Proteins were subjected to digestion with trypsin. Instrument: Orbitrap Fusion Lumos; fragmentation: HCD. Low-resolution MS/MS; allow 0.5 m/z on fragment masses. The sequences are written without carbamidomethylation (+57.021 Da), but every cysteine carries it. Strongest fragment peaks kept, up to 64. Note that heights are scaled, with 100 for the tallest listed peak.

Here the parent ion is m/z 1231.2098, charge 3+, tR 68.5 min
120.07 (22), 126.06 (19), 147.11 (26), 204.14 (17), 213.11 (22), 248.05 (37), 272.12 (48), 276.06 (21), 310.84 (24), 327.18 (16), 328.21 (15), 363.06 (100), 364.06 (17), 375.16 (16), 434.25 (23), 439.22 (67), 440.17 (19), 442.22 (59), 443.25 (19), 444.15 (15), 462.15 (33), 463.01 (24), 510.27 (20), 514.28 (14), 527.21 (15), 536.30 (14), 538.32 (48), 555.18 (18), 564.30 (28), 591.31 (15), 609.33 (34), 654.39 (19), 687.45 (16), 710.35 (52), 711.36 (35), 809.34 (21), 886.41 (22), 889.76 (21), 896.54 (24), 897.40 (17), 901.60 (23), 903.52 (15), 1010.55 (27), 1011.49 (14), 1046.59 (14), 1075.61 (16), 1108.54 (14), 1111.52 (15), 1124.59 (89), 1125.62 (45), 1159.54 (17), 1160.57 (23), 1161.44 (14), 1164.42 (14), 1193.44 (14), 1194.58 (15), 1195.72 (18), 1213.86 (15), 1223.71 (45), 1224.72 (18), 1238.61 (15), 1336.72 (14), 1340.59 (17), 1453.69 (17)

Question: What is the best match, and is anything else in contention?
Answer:
* SCDVFFCAGGHGPM(ox)FDLPDNDLVNNSVTAVYEK (confident, 99%)

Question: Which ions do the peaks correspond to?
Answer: 120.07 imm F, 147.11 y_1, 248.05 b_2, 276.06 y_2, 363.06 b_3, 364.06 b_3 iso1, 439.22 y_3, 440.17 y_3 iso1, 462.15 b_4, 538.32 y_4, 591.31 y_5-H2O or b_5-H2O, 609.33 y_5, 710.35 y_6, 809.34 y_7, 889.76 y_16++, 896.54 y_8, 897.40 y_8 iso1, 901.60 b_16++, 1010.55 y_9, 1011.49 y_9 iso1, 1124.59 y_10, 1125.62 y_10 iso1, 1223.71 y_11, 1224.72 y_11 iso1, 1238.61 b_11, 1336.72 y_12

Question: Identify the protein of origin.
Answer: DJ-1/PfpI domain-containing protein (A0A913XRD9), residues 95 to 127.

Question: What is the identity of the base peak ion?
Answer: For m/z 363.06, the assignment is b_3: the first 3 residues (SCD), charge 1+.